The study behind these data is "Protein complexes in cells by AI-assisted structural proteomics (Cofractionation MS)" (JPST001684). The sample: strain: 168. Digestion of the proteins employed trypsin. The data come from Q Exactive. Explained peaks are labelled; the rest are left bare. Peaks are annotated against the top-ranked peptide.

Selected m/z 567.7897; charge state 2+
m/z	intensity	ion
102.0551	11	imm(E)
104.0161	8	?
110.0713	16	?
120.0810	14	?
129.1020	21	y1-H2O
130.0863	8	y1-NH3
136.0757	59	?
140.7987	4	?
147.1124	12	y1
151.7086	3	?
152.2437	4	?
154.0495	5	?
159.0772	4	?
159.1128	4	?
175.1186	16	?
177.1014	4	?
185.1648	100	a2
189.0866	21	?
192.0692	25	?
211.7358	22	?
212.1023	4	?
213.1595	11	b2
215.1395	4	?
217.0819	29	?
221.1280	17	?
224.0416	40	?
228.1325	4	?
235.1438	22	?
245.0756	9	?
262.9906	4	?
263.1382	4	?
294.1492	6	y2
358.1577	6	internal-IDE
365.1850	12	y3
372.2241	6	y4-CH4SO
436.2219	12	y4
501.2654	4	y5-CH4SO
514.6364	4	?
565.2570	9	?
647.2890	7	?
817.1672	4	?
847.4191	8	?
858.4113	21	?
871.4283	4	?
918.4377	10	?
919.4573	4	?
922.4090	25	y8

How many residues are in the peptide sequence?
Residue count: 10.

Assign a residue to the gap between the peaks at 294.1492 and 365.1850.
Spacing 71.0358 -> alanine (A), residue mass 71.0371.

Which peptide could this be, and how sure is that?
VIDEIEAAM(ox)K, firm

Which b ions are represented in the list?
b2.

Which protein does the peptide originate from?
Translation initiation factor IF-2 (infB, P17889), residues 602 to 611.

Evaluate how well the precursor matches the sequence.
A theoretical m/z of 567.7892 puts the error at +0.9 ppm.